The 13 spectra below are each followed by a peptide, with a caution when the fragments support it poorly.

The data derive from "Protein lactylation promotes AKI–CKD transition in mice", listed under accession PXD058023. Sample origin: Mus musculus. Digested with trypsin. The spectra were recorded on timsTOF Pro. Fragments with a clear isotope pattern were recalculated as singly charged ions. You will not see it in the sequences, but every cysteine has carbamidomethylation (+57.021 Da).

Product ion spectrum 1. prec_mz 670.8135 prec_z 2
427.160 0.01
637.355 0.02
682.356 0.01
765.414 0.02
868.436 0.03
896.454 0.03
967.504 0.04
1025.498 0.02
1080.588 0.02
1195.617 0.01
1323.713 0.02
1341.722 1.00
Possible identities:
1. EWEMQFK(+86.04)EK (speculative)
Observed mass: 1339.612 Da
Peak assignments:
* 637.355 = y4
* 765.414 = y5
* 896.454 = y6
* 1025.498 = y7
* 427.160 = b3-H2O

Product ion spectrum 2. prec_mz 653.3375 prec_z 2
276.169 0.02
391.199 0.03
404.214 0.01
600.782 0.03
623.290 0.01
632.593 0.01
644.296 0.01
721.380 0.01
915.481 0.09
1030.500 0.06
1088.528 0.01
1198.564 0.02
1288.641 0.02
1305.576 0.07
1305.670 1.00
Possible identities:
1. FKDPVK(+72.02)DGEAK (tentative)
Observed mass: 1304.660 Da
Peak assignments:
* 404.214 = y4
* 915.481 = y8
* 1030.500 = y9
* 276.169 = b2
* 391.199 = b3
* 1088.528 = b9
* 1305.670 = prec

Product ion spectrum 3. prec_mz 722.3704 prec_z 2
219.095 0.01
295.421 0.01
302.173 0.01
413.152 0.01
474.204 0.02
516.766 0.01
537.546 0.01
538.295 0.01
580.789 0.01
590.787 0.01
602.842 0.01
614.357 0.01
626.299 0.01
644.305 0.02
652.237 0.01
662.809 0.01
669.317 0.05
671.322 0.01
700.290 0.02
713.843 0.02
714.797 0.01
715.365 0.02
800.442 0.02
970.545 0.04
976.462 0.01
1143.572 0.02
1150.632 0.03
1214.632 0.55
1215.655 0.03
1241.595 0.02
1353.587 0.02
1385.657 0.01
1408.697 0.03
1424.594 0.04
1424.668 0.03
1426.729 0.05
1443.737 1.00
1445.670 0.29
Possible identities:
1. TQPM(+15.99)GLWK(+86.04)QPR (speculative)
Observed mass: 1442.726 Da
Peak assignments:
* 614.357 = y4
* 800.442 = y5
* 970.545 = y7
* 1214.632 = y9
* 474.204 = b4
* 644.305 = b6
* 1150.632 = y9-CH4SO
* 626.299 = b6-H2O
* 1443.737 = prec

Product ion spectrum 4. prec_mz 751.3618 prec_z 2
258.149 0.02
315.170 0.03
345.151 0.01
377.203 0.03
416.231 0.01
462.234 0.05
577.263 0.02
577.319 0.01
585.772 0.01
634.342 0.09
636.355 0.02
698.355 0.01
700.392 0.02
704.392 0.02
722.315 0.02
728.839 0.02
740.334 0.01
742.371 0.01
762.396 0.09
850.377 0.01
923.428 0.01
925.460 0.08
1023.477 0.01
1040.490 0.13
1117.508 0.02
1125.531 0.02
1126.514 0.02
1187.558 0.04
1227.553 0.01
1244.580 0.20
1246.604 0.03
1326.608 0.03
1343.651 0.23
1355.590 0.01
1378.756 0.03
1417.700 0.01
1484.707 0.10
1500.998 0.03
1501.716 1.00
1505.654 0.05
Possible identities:
1. SAVGFDYQGK(+72.02)TEK (good)
Chemical formula: C66H100N16O24
Monoisotopic mass: 1500.7096 Da
Bonds covered: 9 of 12
Observed mass: 1500.709 Da
Peak assignments:
* 377.203 = y3
* 577.319 = y4
* 634.342 = y5
* 762.396 = y6
* 925.460 = y7
* 1040.490 = y8
* 1187.558 = y9
* 1244.580 = y10
* 1343.651 = y11
* 258.149 = b3
* 315.170 = b4
* 462.234 = b5
* 577.263 = b6
* 740.334 = b7
* 1125.531 = b10
* 1023.477 = y8-NH3
* 585.772 = y9-NH3^2
* 1227.553 = y10-NH3
* 1326.608 = y11-NH3
* 722.315 = b7-H2O
* 850.377 = b8-H2O
* 1501.716 = prec

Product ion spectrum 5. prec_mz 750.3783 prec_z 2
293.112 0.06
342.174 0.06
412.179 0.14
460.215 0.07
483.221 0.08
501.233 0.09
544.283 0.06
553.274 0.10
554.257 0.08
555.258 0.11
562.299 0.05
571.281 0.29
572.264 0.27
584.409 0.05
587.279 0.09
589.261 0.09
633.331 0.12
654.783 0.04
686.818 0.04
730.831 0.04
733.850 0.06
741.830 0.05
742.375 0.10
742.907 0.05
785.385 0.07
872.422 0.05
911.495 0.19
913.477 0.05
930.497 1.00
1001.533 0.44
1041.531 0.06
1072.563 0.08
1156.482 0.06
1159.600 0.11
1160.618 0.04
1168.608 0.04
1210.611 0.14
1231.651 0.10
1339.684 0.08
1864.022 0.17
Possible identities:
1. MK(+72.02)QEPVKPEEGR (speculative)
Observed mass: 1498.742 Da
Peak assignments:
* 587.279 = y5
* 911.495 = y8
* 1168.608 = y10
* 460.215 = b3
* 589.261 = b4
* 785.385 = b6
* 913.477 = b7

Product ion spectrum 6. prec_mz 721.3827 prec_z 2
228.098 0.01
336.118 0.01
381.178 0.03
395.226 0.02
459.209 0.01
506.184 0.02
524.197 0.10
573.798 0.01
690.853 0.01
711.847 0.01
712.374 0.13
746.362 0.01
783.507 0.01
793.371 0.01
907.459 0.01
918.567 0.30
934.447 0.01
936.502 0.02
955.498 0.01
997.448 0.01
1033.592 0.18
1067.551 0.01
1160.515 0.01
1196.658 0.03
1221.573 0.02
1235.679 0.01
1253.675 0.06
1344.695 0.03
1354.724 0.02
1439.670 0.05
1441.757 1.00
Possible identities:
1. STGYDPVK(+86.04)LFTK (good)
Chemical formula: C67H104N14O21
Monoisotopic mass: 1440.7500 Da
Bonds covered: 7 of 11
Observed mass: 1440.751 Da
Peak assignments:
* 395.226 = y3
* 918.567 = y7
* 1033.592 = y8
* 1196.658 = y9
* 1253.675 = y10
* 1354.724 = y11
* 524.197 = b5
* 934.447 = b8
* 1235.679 = y10-H2O
* 228.098 = b3-H2O
* 506.184 = b5-H2O
* 459.209 = b8-NH3^2
* 712.374 = prec-H2O^2
* 1441.757 = prec
* 336.118 = GYD internal

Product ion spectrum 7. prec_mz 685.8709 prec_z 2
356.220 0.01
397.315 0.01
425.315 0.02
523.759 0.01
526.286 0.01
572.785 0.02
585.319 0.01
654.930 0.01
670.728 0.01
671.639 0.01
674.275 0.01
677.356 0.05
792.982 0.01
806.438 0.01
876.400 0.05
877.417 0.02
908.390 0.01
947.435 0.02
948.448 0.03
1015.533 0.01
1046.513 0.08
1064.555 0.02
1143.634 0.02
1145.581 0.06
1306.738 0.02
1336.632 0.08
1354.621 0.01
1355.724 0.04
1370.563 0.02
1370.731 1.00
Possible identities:
1. ILEVHVDKGM(+15.99)K(+86.04) (speculative)
2. ILEVHVDK(+86.04)GM(+15.99)K (speculative)
Localization is not certain.
Observed mass: 1369.727 Da
Peak assignments, assuming the first:
* 1015.533 = y8
* 572.785 = y9^2
* 356.220 = b3
* 806.438 = b7
* 677.356 = prec-NH3^2
* 1370.731 = prec

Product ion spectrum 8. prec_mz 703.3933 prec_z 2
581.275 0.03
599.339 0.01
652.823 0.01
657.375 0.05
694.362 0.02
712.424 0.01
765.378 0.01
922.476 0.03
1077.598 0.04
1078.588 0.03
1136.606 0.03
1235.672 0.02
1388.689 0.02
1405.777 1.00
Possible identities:
1. GIVK(+86.04)DIIHDPGR (tentative)
Observed mass: 1404.772 Da
Peak assignments:
* 581.275 = y5
* 694.362 = y6
* 922.476 = y8
* 1136.606 = y9
* 1235.672 = y10
* 599.339 = b5
* 712.424 = b6
* 1077.598 = b9
* 1405.777 = prec

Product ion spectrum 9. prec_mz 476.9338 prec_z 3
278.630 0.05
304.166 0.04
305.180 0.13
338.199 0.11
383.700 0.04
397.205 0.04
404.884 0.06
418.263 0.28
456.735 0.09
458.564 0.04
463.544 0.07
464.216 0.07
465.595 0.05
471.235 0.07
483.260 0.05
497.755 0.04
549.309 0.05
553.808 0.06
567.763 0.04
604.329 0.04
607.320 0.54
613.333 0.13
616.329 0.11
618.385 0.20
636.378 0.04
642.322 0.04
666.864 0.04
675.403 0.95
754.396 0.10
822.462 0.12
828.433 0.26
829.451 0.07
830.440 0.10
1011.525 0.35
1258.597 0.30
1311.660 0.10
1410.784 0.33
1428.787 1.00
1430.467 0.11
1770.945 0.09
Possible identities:
1. VVHVN(+0.98)GFGK(+72.02)ITGK (good)
Chemical formula: C65H105N17O19
Monoisotopic mass: 1427.7773 Da
Bonds covered: 7 of 12
Observed mass: 1427.780 Da
Peak assignments:
* 305.180 = y3
* 418.263 = y4
* 618.385 = y5
* 675.403 = y6
* 338.199 = y6^2
* 822.462 = y7
* 497.755 = y9^2
* 607.320 = b6
* 304.166 = b6^2
* 754.396 = b7
* 1011.525 = b9
* 613.333 = b11^2
* 397.205 = b8-H2O^2
* 553.808 = b10-H2O^2
* 604.329 = b11-H2O^2
* 1428.787 = prec

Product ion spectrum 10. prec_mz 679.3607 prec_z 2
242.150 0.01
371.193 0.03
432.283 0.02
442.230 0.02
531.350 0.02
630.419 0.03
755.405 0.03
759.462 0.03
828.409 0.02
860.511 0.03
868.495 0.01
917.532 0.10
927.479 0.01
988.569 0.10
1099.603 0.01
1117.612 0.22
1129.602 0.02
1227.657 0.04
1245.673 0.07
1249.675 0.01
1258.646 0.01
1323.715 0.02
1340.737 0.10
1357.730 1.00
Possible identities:
1. VENFIHK(+86.04)QEK (speculative)
2. VENFIHKQEK(+86.04) (speculative)
Localization is not certain.
Observed mass: 1356.707 Da
Peak assignments, assuming the first:
* 755.405 = y5
* 868.495 = y6
* 1129.602 = y8
* 1258.646 = y9

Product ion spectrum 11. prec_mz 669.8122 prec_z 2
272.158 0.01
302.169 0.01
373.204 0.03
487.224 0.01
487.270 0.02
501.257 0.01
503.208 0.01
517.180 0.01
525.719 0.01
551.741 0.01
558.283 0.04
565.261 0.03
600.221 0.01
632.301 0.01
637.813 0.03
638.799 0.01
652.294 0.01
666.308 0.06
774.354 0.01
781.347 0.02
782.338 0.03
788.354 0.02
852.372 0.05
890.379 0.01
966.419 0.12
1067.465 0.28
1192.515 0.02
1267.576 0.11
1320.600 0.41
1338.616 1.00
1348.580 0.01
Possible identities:
1. AK(+72.02)TNADTDGM(+15.99)VK (good)
Chemical formula: C53H91N15O23S
Monoisotopic mass: 1337.6133 Da
Bonds covered: 8 of 11
Observed mass: 1337.610 Da
Peak assignments:
* 565.261 = y5
* 666.308 = y6
* 781.347 = y7
* 852.372 = y8
* 966.419 = y9
* 1067.465 = y10
* 1267.576 = y11
* 272.158 = b2
* 373.204 = b3
* 558.283 = b5
* 774.354 = b7
* 1192.515 = b11
* 525.719 = y10-NH3^2
* 637.813 = prec-CH4SO^2
* 1338.616 = prec

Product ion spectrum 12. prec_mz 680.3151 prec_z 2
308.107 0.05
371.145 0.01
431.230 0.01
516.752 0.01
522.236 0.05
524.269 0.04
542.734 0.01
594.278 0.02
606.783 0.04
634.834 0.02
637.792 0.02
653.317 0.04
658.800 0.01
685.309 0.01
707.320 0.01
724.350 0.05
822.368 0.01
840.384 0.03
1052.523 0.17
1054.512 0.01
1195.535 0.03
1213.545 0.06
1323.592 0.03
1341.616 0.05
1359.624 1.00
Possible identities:
1. FCK(+86.04)NAEEFTK (good)
Chemical formula: C60H90N14O20S
Monoisotopic mass: 1358.6177 Da
Bonds covered: 6 of 9
Observed mass: 1358.616 Da
Peak assignments:
* 524.269 = y4
* 653.317 = y5
* 724.350 = y6
* 1052.523 = y8
* 606.783 = y9^2
* 308.107 = b2
* 522.236 = b3
* 707.320 = b5
* 1195.535 = y9-NH3
* 1359.624 = prec

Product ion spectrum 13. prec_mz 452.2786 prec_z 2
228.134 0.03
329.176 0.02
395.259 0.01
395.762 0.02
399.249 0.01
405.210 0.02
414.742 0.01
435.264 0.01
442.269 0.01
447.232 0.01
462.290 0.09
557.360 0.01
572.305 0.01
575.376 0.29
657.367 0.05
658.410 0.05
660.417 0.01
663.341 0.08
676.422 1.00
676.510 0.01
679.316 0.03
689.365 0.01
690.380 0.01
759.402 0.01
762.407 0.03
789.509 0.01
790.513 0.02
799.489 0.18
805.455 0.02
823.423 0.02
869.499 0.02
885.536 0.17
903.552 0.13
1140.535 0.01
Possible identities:
1. NLTLTK(+86.04)K (fair)
2. NLTLTKK(+86.04) (speculative)
Localization is not certain.
Observed mass: 902.543 Da
Peak assignments, assuming the first:
* 462.290 = y3
* 575.376 = y4
* 676.422 = y5
* 789.509 = y6
* 395.259 = y6^2
* 228.134 = b2
* 329.176 = b3
* 442.269 = b4
* 557.360 = y4-H2O
* 658.410 = y5-H2O
* 903.552 = prec